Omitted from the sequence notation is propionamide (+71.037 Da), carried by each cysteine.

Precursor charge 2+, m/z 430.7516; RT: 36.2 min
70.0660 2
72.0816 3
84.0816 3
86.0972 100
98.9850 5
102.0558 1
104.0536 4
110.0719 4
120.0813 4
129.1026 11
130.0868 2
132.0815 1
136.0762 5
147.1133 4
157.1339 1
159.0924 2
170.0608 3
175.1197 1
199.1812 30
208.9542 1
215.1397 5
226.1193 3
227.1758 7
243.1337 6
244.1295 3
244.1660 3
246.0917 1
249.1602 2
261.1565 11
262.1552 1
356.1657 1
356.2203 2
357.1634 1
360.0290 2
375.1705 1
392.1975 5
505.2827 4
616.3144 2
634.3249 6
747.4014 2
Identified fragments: 147.1133 -> y1 +K, 261.1565 -> y2 +N, 392.1975 -> y3 +M, 505.2827 -> y4 +L, 634.3249 -> y5 +E, 227.1758 -> b2 +LL, 356.2203 -> b3 +E, 129.1026 -> y1-H2O, 130.0868 -> y1-NH3, 244.1295 -> y2-NH3, 375.1705 -> y3-NH3, 616.3144 -> y5-H2O, 199.1812 -> a2, 215.1397 -> int(LE-CO), 243.1337 -> int(LE), 246.0917 -> int(MN), 84.0816 -> imm. K-NH3, 86.0972 -> imm. L/I, 102.0558 -> imm. E, 104.0536 -> imm. M
First choice: LLELMNK
Assignment confidence: 99%
Modifications: none
Elemental formula: C38H69N9O11S
Calculated monoisotopic mass: 859.4837 Da
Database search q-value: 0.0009
Protein: Dual specificity tyrosine-phosphorylation-regulated kinase 1A (DYRK1A, Q13627)
Position in protein: 206-212
Species: Homo sapiens
Residues the ladder does not order: none

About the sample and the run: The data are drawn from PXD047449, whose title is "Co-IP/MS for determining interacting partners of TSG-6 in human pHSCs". Source species: Homo sapiens. The sample: material: primary hepatic stellate cells; treatment: vehicle (PBS); time: 1 h; extract: anti-His tag co-immunoprecipitation. The digestion used trypsin. Acquisition: HCD on Orbitrap Fusion.